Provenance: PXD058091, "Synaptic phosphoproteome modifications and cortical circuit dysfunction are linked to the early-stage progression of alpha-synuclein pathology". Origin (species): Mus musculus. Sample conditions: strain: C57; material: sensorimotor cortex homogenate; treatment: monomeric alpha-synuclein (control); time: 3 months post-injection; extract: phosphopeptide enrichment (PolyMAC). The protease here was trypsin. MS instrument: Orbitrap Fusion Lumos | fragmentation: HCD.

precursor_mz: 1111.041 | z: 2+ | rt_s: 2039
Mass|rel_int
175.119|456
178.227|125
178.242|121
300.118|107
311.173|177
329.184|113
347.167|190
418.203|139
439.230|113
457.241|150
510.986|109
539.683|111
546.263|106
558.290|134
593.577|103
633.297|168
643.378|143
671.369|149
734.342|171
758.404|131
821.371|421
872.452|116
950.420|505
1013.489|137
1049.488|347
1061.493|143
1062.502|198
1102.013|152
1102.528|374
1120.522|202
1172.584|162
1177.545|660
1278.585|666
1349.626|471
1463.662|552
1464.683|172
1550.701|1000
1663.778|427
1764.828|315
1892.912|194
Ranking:
#1 KAEGATLSNATGAVESTSQAGDR, probability 99%
Modified residues: none
Chemical formula: C88H149N29O38
Calculated mass: 2220.0618 Da
Share of listed intensity explained: 87%
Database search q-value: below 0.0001
Taxon: Mus musculus
Observed mass: 2220.067 Da
Order not shown by the fragments: K1-E3, G4-A5, G21-D22
Annotated peaks:
m/z 1550.701: y16
m/z 1278.585: y13
m/z 1177.545: y12
m/z 1463.662: y15
m/z 950.420: y9
m/z 1349.626: y14
m/z 175.119: y1
m/z 1663.778: y17
m/z 821.371: y8
m/z 1102.528: parent-NH3++
m/z 1049.488: y10
m/z 1764.828: y18
m/z 1120.522: y11
m/z 1892.912: y20
m/z 347.167: y3
m/z 311.173: b3-H2O
m/z 734.342: y7
m/z 633.297: y6
m/z 1172.584: b13
m/z 1102.013: parent-H2O++
m/z 457.241: b5
m/z 671.369: b7
m/z 643.378: a7
m/z 418.203: y4
m/z 558.290: b6
m/z 758.404: b8
m/z 872.452: b9
m/z 439.230: b5-H2O
m/z 329.184: b3
m/z 546.263: y5